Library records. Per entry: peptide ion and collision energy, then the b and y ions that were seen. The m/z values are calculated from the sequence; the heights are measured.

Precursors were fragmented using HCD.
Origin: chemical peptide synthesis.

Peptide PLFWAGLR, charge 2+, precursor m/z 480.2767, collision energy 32
749.409 : 100 y6, 211.144 : 54 b2, 602.341 : 47 y5, 862.493 : 32 y7, 416.262 : 22 y4, 358.213 : 9 b3, 175.119 : 8 y1, 345.224 : 8 y3, 615.329 : 3 b5, 288.203 : 2 y2,
375.208 : 1 y6 2+, 544.292 : 1 b4

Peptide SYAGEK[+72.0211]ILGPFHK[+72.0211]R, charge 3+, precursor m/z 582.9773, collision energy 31
813.437 : 100 y6, 251.103 : 94 b2, 926.521 : 80 y7, 748.915 : 63 y12 2+, 175.119 : 52 y1, 756.415 : 45 y5, 1039.605 : 36 y8, 713.396 : 33 y11 2+, 407.222 : 30 y6 2+, 620.364 : 27 y9 2+,
463.764 : 21 y7 2+, 375.235 : 19 y2, 322.140 : 18 b3, 520.306 : 16 y8 2+, 830.446 : 9 y13 2+, 659.362 : 7 y4, 684.885 : 6 y10 2+, 378.711 : 5 y5 2+, 256.651 : 5 y3 2+, 821.404 : 2 b7,
1235.631 : 1 b11, 1088.562 : 1 b10

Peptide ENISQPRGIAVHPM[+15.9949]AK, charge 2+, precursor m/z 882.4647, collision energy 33
1066.564 : 100 b10, 1165.632 : 63 b11, 1302.691 : 46 b12, 599.297 : 22 y5, 651.849 : 13 b12 2+, 462.238 : 9 y4, 698.365 : 7 y6, 147.113 : 4 y1, 218.150 : 3 y2, 809.412 : 1 b15 2+

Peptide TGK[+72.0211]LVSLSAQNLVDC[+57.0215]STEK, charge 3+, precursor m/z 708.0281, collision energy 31
359.193 : 100 b3, 472.277 : 58 b4, 147.113 : 54 y1, 159.076 : 52 b2, 571.345 : 49 b5, 464.235 : 36 y4, 771.461 : 23 b7, 377.203 : 22 y3, 586.320 : 19 b11 2+, 658.377 : 14 b6,
312.637 : 14 y5 2+, 429.750 : 6 b8 2+, 529.298 : 6 b10 2+, 276.155 : 5 y2, 1171.632 : 5 b11, 858.493 : 5 b8, 1057.589 : 4 b10, 829.925 : 4 b15 2+, 929.530 : 4 b9, 386.234 : 3 b7 2+,
329.692 : 2 b6 2+, 476.226 : 2 y8 2+, 1065.488 : 2 y9

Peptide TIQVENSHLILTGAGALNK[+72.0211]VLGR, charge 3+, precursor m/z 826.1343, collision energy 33
999.595 : 100 y9, 758.452 : 86 y6, 1127.653 : 69 y11, 1228.701 : 66 y12, 871.536 : 65 y7, 232.140 : 65 y2, 175.119 : 60 y1, 1341.785 : 59 y13, 345.224 : 55 y3, 215.139 : 50 b2,
1135.611 : 47 b10, 1022.527 : 33 b9, 644.409 : 33 y5, 343.198 : 31 b3, 444.293 : 29 y4, 942.573 : 27 y8, 1454.869 : 26 y14, 1070.632 : 21 y10, 1567.953 : 16 y15, 1248.695 : 16 b11,
909.442 : 15 b8, 1131.632 : 14 y21 2+, 1123.131 : 14 b21 2+, 442.266 : 8 b4, 511.767 : 6 b9 2+

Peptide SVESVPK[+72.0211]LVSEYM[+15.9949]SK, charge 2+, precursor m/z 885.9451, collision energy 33
1269.640 : 100 y10, 187.108 : 51 b2, 635.323 : 40 y10 2+, 760.318 : 28 y6, 859.387 : 20 y7, 316.150 : 19 b3, 972.471 : 19 y8, 403.182 : 18 b4, 544.244 : 15 y4, 381.180 : 10 y3,
147.113 : 7 y1, 673.286 : 6 y5, 1172.587 : 6 y9, 234.145 : 4 y2, 1368.708 : 4 y11, 1455.740 : 3 y12, 502.251 : 1 b5

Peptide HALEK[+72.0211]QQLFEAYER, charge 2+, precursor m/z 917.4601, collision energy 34
651.346 : 100 b5, 538.262 : 78 y4, 467.225 : 40 y3, 209.103 : 19 b2, 451.230 : 11 b4, 322.187 : 9 b3, 1296.658 : 7 b10, 684.351 : 7 b11 2+, 175.119 : 5 y1

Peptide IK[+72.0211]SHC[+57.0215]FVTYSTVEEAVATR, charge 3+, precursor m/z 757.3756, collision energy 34
775.394 : 100 y7, 646.352 : 47 y6, 874.463 : 38 y8, 517.309 : 34 y5, 1062.543 : 33 y10, 944.466 : 32 b7, 975.511 : 29 y9, 175.119 : 27 y1, 446.272 : 20 y4, 347.204 : 18 y3,
1225.606 : 10 y11, 201.123 : 10 b3 2+, 276.167 : 9 y2, 1326.654 : 8 y12, 538.298 : 7 b4, 314.207 : 7 b2, 472.737 : 2 b7 2+, 401.239 : 2 b3, 613.307 : 2 y11 2+

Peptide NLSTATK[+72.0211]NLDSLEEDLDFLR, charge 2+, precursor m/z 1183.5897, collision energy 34
175.119 : 100 y1, 435.271 : 89 y3, 1236.611 : 88 y10, 228.134 : 86 b2, 1351.638 : 83 y11, 663.382 : 58 y5, 1578.765 : 56 y13, 1036.495 : 48 y8, 1464.722 : 44 y12, 315.166 : 42 b3,
907.452 : 38 y7, 416.214 : 31 b4, 1778.881 : 29 y14, 778.409 : 27 y6, 1879.928 : 26 y15, 1149.579 : 22 y9, 288.203 : 19 y2, 550.298 : 19 y4

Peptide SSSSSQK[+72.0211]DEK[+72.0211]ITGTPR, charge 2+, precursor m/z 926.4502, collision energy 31
175.119 : 100 y1, 531.289 : 81 y5, 1288.674 : 67 y10, 430.241 : 59 y4, 272.172 : 55 y2, 644.373 : 43 y6, 1088.558 : 32 y9, 879.369 : 28 b8, 844.489 : 18 y7, 973.531 : 12 y8,
373.219 : 12 y3, 349.135 : 11 b4, 1416.733 : 11 y11, 752.386 : 9 y12 2+, 175.071 : 8 b2, 262.103 : 7 b3, 839.418 : 5 y14 2+, 764.342 : 3 b7, 564.226 : 2 b6, 1208.528 : 2 b10,
440.188 : 1 b8 2+

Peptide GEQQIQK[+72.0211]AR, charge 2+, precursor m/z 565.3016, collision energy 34
574.331 : 100 y4, 687.415 : 76 y5, 815.473 : 64 y6, 446.272 : 40 y3, 187.071 : 26 b2, 943.532 : 21 y7, 246.156 : 21 y2, 175.119 : 20 y1, 315.130 : 18 b3, 443.188 : 10 b4,
556.273 : 4 b5, 344.211 : 3 y5 2+, 884.447 : 2 b7, 287.669 : 1 y4 2+